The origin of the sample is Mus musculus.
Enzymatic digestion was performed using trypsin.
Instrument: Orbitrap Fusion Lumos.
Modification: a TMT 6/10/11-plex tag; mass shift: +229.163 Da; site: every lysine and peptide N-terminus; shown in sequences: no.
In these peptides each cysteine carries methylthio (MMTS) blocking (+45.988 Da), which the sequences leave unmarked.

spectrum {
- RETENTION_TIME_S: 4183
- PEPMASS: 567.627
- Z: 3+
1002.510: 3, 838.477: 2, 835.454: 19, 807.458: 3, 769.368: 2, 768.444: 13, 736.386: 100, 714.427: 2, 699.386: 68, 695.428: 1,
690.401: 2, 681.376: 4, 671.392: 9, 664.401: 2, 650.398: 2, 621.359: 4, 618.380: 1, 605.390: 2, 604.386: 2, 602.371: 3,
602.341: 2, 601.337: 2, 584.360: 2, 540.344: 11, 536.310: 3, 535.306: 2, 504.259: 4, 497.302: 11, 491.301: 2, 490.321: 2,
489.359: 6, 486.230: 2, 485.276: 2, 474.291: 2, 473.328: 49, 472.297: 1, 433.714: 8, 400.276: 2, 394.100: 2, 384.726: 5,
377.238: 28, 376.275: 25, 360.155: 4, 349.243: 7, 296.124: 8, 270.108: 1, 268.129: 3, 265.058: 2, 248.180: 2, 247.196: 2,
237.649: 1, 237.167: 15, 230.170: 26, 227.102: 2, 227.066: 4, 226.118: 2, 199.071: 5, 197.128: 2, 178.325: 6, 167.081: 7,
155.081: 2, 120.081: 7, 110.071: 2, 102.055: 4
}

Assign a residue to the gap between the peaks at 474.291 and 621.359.
Spacing 147.068 -> phenylalanine (F), residue mass 147.068.

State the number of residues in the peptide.
Peptide length = 10 residues.

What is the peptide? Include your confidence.
FPFDVPS(+79.97)EPK
Chance of being right: 0.99
Competing matches: none in contention

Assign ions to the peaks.
m/z 102.06: imm. E
m/z 120.08: imm. F
m/z 197.13: internal-VP
m/z 227.10: internal-EP
m/z 230.17: cleaved tag
m/z 237.17: y2^2+
m/z 265.06: internal-PS(+79.97)
m/z 349.24: a1
m/z 360.16: internal-PFD
m/z 376.28: y1
m/z 377.24: b1
m/z 384.73: y5-98^2+
m/z 394.10: internal-PS(+79.97)E
m/z 433.71: y5^2+
m/z 473.33: y2
m/z 474.29: b2
m/z 584.36: y3-18
m/z 602.37: y3
m/z 621.36: b3
m/z 671.39: y4-98
m/z 736.39: b4
m/z 768.44: y5-98
m/z 769.37: y4
m/z 807.46: a5
m/z 835.45: b5

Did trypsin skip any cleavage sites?
The peptide contains none.

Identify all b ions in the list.
b1, b2, b3, b4 and b5.